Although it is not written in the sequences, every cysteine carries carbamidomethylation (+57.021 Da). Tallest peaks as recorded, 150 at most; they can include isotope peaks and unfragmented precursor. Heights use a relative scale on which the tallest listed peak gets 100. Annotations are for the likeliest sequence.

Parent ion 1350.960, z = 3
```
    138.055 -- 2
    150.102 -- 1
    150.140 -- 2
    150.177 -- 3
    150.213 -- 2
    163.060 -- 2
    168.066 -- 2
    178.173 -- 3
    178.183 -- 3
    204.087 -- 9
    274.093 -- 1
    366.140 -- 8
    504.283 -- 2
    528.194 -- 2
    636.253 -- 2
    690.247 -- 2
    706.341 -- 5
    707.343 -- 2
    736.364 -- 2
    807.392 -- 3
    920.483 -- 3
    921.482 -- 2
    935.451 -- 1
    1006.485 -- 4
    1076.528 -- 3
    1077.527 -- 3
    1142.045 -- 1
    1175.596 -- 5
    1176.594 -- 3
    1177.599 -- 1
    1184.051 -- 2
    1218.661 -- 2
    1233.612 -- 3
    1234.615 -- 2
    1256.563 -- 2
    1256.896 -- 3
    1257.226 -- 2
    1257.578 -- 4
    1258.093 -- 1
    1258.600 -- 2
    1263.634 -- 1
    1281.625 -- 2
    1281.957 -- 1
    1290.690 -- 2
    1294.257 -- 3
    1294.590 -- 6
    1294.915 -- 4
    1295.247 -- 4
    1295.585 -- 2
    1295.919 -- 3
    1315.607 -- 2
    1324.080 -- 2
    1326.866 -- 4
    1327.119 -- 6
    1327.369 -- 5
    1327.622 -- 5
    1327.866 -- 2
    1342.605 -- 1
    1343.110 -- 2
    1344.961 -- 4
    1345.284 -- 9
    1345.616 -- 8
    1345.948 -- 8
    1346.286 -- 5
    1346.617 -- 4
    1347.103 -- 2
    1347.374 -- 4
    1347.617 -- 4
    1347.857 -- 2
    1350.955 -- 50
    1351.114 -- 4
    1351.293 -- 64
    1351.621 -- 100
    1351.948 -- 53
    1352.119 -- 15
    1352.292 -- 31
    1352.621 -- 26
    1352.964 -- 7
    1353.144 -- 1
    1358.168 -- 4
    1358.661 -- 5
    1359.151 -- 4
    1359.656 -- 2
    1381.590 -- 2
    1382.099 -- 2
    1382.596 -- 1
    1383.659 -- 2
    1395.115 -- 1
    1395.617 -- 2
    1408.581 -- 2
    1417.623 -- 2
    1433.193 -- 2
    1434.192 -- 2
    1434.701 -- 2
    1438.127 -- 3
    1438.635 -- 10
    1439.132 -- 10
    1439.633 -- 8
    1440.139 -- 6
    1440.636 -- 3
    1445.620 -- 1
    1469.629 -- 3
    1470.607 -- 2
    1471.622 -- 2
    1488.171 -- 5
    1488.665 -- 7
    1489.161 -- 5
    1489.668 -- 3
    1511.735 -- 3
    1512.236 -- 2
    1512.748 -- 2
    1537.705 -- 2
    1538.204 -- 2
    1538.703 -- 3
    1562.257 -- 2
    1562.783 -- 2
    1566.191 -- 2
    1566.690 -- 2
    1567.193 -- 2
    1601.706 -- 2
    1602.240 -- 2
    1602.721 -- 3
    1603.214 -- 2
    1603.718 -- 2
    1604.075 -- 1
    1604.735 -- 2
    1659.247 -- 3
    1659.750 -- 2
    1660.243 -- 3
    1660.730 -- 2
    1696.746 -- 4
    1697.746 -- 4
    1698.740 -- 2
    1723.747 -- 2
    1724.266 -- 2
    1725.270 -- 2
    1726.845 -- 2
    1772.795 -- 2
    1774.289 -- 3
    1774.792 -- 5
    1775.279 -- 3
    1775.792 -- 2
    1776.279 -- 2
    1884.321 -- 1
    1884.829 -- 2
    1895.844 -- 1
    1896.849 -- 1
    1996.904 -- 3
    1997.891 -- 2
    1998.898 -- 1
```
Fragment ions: 1351.621 [parent^3 2nd isotope], 1351.293 [parent^3 isotope], 1351.948 [parent^3 3rd isotope], 1350.955 [parent^3], 1438.635 [y(27)^2], 1439.132 [y(27)^2 isotope], 1345.284 [parent-H2O^3 isotope], 1439.633 [y(27)^2 2nd isotope], 1345.948 [parent-H2O^3 3rd isotope], 1345.616 [parent-H2O^3 2nd isotope], 1488.665 [y(28)^2 isotope], 1440.139 [y(27)^2 3rd isotope], 1294.590 [y(36)^3 isotope], 1774.792 [y(33)^2 isotope], 1175.596 [b(11)], 1488.171 [y(28)^2], 1489.161 [y(28)^2 2nd isotope], 1294.915 [y(36)^3 2nd isotope], 1344.961 [parent-H2O^3], 1257.578 [y(24)^2], 1295.247 [y(36)^3 3rd isotope], 1774.289 [y(33)^2], 1294.257 [y(36)^3], 1076.528 [b(10)], 1176.594 [b(11) isotope], 1489.668 [y(28)^2 3rd isotope], 1775.279 [y(33)^2 2nd isotope], 1660.243 [y(31)^2 2nd isotope], 1077.527 [b(10) isotope], 1538.703 [b(14) isotope], 920.483 [y(8)], 1256.896 [y(35)^3 isotope], 1659.247 [y(31)^2], 1659.750 [y(31)^2 isotope], 1723.747 [y(32)^2], 1537.705 [b(14)], 1567.193 [b(30)^2 2nd isotope], 1381.590 [b(25)^2], 921.482 [y(8) isotope], 1256.563 [y(35)^3], 1775.792 [y(33)^2 3rd isotope], 504.283 [b(5)], 1257.226 [y(35)^3 2nd isotope], 1566.690 [b(30)^2 isotope], 1772.795 [b(34)^2], 1408.581 [b(26)-NH3^2], 1395.617 [y(26)^2 isotope], 1382.099 [b(25)^2 isotope], 1884.829 [y(35)^2 isotope], 1660.730 [y(31)^2 3rd isotope], 1324.080 [b(24)^2], 736.364 [y(6)], 1218.661 [y(12)], 1566.191 [b(30)^2], 1184.051 [y(23)^2], 1395.115 [y(26)^2], 1177.599 [b(11) 2nd isotope], 1445.620 [b(27)^2], 1884.321 [y(35)^2], 1382.596 [b(25)^2 2nd isotope]
Possible sequences: {"GILGYTEDQVVSCDFNSN[Deamidated]SHSSTFDAGAGIALNDNFVK": "long shot", "GILGYTEDQVVSCDFN[Deamidated]SNSHSSTFDAGAGIALNDNFVK": "long shot"}
Too few site-determining ions to place the modification firmly.

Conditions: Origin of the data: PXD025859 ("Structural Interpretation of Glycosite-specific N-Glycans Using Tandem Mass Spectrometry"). Recorded for this sample: organism: Mus musculus; material: brain; treatment: hexosaminidase. Protein digestion was performed with trypsin. Instrument = Orbitrap Fusion Lumos; fragmentation = HCD.